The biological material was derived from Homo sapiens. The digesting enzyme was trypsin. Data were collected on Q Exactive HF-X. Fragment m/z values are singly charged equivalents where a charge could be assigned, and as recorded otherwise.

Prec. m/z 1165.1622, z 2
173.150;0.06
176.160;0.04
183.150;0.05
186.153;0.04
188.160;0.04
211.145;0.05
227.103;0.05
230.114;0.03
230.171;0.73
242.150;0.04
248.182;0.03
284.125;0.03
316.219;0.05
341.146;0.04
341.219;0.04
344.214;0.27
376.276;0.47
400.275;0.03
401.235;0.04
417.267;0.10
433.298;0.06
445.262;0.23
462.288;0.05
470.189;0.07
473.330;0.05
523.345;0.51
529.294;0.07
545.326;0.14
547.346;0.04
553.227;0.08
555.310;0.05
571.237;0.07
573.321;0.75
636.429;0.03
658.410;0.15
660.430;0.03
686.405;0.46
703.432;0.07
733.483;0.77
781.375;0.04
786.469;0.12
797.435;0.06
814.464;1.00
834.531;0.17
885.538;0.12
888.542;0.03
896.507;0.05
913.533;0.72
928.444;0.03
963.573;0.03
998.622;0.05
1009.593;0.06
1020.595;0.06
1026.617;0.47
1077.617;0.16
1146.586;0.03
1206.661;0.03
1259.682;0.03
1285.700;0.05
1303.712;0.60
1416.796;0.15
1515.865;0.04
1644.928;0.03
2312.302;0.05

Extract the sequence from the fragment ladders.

Precursor (2+) at m/z 1165.1622: neutral mass 2328.310 Da.

y ions in order from the C-terminus, measured from water plus a proton (19.018):
y1 376.276: +357.258 = K(+229.16)
y2 523.345: +147.069 = F
y3 636.429: +113.084 = L/I
y4 733.483: +97.054 = P
y5 834.531: +101.048 = T
y6 963.573: +129.042 = E
y7 1020.595: +57.022 = G
y8 1077.617: +57.022 = G
y9 1206.661: +129.044 = E
y10 1303.712: +97.051 = P
y11 1416.796: +113.084 = L/I
y12 1515.865: +99.069 = V
From the final y ion to the full peptide (MH+): 813.45 = residues not identified by this step

b series read N-terminus first; origin at a proton (1.007):
b1 344.214: +343.207 = N with the terminal +229.16
b2 445.262: +101.048 = T
b3 573.321: +128.059 = Q
b4 686.405: +113.084 = L/I
b5 814.464: +128.059 = Q
b6 913.533: +99.069 = V
b7 1026.617: +113.084 = L/I

The peptide in the match is (+229.16)-NTQIQVLPEGGETPIFK(+229.16), at 2328.309 Da by calculation. Telling L from I takes more than these masses.

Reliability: 0.99
Peak assignments:
| m/z | ion |
|---|---|
| 183.150 | internal LP-CO |
| 211.145 | internal LP |
| 227.103 | internal PE |
| 230.114 | internal TQ |
| 230.171 | intact tag |
| 242.150 | internal QI |
| 284.125 | internal PEG |
| 316.219 | a1 |
| 341.146 | internal PEGG |
| 341.219 | internal IQV |
| 344.214 | b1 |
| 376.276 | y1 |
| 417.267 | a2 |
| 445.262 | b2 |
| 470.189 | internal PEGGE |
| 523.345 | y2 |
| 545.326 | a3 |
| 555.310 | b3-H2O |
| 571.237 | internal PEGGET |
| 573.321 | b3 |
| 636.429 | y3 |
| 658.410 | a4 |
| 686.405 | b4 |
| 733.483 | y4 |
| 786.469 | a5 |
| 797.435 | b5-NH3 |
| 814.464 | b5 |
| 834.531 | y5 |
| 885.538 | a6 |
| 896.507 | b6-NH3 |
| 913.533 | b6 |
| 963.573 | y6 |
| 998.622 | a7 |
| 1009.593 | b7-NH3 |
| 1020.595 | y7 |
| 1026.617 | b7 |
| 1077.617 | y8 |
| 1206.661 | y9 |
| 1285.700 | y10-H2O |
| 1303.712 | y10 |
| 1416.796 | y11 |
| 1515.865 | y12 |